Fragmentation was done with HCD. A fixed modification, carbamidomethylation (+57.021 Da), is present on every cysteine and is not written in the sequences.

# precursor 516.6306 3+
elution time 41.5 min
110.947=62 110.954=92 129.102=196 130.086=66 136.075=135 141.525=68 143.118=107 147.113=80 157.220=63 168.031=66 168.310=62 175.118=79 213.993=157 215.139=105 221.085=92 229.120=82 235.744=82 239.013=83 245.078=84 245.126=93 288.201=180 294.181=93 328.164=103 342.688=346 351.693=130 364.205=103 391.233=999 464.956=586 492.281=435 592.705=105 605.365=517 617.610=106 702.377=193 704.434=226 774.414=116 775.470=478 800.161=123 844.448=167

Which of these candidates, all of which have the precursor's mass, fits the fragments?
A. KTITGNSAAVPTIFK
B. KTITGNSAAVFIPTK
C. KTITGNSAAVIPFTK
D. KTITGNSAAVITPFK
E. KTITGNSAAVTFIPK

D, that is, KTITGNSAAVITPFK. Compare the matched b and y ions: 8 for A, 7 for B, 8 for C, 10 for D and 7 for E.

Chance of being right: 0.99
Assigned peaks:
- 129.102: y1-H2O
- 130.086: y1-NH3
- 147.113: y1
- 215.139: internal TI
- 245.126: internal PF
- 294.181: y2
- 342.688: b7-H2O^2
- 351.693: b7^2
- 391.233: y3
- 492.281: y4
- 605.365: y5
- 702.377: b7
- 704.434: y6
- 775.470: y7
- 844.448: b9